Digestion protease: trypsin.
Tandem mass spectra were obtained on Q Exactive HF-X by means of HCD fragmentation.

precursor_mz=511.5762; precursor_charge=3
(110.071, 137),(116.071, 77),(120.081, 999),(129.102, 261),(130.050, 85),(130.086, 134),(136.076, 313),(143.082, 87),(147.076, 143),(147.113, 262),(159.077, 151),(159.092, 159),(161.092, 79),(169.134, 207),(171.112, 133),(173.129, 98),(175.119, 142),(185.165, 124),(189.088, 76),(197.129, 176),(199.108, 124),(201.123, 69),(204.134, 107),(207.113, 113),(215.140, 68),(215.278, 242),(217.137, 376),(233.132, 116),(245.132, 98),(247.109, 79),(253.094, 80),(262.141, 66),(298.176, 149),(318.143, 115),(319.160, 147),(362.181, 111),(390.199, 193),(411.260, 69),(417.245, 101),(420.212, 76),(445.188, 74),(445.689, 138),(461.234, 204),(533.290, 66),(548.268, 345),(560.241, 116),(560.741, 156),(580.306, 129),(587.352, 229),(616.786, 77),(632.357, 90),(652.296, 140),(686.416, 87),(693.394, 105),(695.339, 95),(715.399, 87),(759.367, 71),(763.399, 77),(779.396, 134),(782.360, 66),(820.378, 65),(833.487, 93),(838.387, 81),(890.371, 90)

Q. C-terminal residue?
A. Lysine, K.

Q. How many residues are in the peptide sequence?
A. A total of 15 residues.

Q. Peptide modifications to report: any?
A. None to report.

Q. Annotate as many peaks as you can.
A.
  110.071 immonium H
  120.081 immonium F
  129.102 y1-H2O
  130.086 y1-NH3
  147.113 y1
  159.092 immonium W
  262.141 y2
  319.160 y3
  390.199 y4
  461.234 y5
  548.268 y6
  652.296 b6
  695.339 y7
  782.360 y8
  820.378 b8-H2O
  838.387 b8

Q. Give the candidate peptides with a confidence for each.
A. GGWVHDVSFSAAGDK, probability 99%